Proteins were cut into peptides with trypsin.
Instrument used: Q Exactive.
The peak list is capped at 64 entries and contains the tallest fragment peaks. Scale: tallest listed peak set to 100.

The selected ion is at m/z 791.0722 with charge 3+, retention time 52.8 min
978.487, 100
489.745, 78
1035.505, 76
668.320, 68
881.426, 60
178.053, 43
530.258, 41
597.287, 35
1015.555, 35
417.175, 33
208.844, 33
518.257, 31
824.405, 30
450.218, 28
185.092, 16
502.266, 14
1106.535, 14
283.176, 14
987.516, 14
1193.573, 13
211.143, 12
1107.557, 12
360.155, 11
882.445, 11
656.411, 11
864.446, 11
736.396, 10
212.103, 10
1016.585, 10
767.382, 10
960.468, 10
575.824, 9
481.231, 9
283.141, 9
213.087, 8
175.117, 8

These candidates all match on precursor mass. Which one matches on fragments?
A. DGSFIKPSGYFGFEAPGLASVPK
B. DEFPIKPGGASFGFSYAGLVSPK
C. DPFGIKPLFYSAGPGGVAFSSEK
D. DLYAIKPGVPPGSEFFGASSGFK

DPFGIKPLFYSAGPGGVAFSSEK, labeled C. Matched b and y fragment ions: 0 for A, 0 for B, 17 for C and 0 for D.

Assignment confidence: 0.99
Assignments:
a2+ 185.092
internal PL 211.143
internal GPG 212.103
b2+ 213.087
internal AGPG 283.141
b3+ 360.155
b4+ 417.175
y4+ 450.218
y10-NH3++ 481.231
y10++ 489.745
a5+ 502.266
y11++ 518.257
b5+ 530.258
y5+ 597.287
y6+ 668.320
y7+ 767.382
y8+ 824.405
y9+ 881.426
y10-H2O+ 960.468
y10+ 978.487
b9+ 1015.555
y11+ 1035.505
y12+ 1106.535
y13+ 1193.573